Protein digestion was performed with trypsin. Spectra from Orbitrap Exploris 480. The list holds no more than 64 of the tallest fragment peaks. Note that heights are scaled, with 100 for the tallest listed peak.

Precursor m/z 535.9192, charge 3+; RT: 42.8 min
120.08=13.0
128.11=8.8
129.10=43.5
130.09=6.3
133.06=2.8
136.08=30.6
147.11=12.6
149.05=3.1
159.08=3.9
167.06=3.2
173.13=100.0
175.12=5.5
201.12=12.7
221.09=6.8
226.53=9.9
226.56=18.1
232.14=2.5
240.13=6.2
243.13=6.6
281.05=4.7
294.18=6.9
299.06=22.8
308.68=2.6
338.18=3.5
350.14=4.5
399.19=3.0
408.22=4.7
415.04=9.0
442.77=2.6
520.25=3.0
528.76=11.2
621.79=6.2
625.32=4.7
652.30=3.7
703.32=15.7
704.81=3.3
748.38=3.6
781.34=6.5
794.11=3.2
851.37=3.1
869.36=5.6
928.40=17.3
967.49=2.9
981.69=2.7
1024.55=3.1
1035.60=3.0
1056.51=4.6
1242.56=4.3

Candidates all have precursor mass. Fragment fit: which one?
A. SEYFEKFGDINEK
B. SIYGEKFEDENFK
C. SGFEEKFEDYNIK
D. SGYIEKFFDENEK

Answer: B
Matches among the b and y ions: 1 for A, 12 for B, 1 for C and 5 for D.

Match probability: 99%
Matched peaks: {"y1": 147.11, "y2": 294.18, "y3": 408.22, "y5": 652.30, "y6": 781.34, "y7": 928.40, "y8": 1056.51, "y8(2+)": 528.76, "y10": 1242.56, "y10(2+)": 621.79, "y11(2+)": 703.32, "b2": 201.12, "y1-H2O": 129.10, "y1-NH3": 130.09, "y4-NH3": 520.25, "a2": 173.13, "int. YG": 221.09, "int. YGE": 350.14, "imm. F": 120.08, "imm. Y": 136.08}